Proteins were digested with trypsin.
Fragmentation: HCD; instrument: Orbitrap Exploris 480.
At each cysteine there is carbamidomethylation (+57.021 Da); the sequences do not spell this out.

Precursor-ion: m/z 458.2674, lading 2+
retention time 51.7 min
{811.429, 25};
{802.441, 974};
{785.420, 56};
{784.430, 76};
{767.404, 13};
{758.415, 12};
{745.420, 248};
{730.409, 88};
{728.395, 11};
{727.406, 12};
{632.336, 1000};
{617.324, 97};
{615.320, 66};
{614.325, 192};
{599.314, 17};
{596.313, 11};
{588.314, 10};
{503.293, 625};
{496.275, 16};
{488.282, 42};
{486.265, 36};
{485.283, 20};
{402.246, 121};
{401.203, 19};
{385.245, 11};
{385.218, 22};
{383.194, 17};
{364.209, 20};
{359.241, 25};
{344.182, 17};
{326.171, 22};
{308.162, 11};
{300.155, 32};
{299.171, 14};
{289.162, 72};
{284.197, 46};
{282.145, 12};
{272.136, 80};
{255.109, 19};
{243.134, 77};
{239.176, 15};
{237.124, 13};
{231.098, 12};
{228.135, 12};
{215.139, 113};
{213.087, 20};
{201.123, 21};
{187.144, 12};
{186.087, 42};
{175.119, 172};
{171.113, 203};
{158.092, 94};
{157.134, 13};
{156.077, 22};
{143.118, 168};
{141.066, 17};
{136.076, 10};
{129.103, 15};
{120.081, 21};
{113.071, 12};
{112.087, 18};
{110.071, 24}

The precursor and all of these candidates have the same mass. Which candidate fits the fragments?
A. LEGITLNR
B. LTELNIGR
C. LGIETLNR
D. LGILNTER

C fits best. In terms of matched b and y ions, the counts are 7 for A, 4 for B, 9 for C and 6 for D.

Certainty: high
Matched peaks: 175.12 y1 | 289.16 y2 | 402.25 y3 | 503.29 y4 | 632.34 y5 | 745.42 y6 | 802.44 y7 | 171.11 b2 | 284.20 b3 | 158.09 y1-NH3 | 272.14 y2-NH3 | 385.22 y3-NH3 | 485.28 y4-H2O | 486.27 y4-NH3 | 614.33 y5-H2O | 308.16 y5-NH3++ | 727.41 y6-H2O | 728.40 y6-NH3 | 364.21 y6-H2O++ | 784.43 y7-H2O | 785.42 y7-NH3 | 496.28 b5-H2O | 143.12 a2 | 187.14 int. TL-CO | 213.09 int. ET-H2O | 215.14 int. TL | 228.14 int. LN | 231.10 int. ET | 243.13 int. IE | 282.15 int. GIE-H2O | 300.16 int. GIE | 326.17 int. IET-H2O | 344.18 int. IET | 401.20 int. GIET | 112.09 immonium R-NH3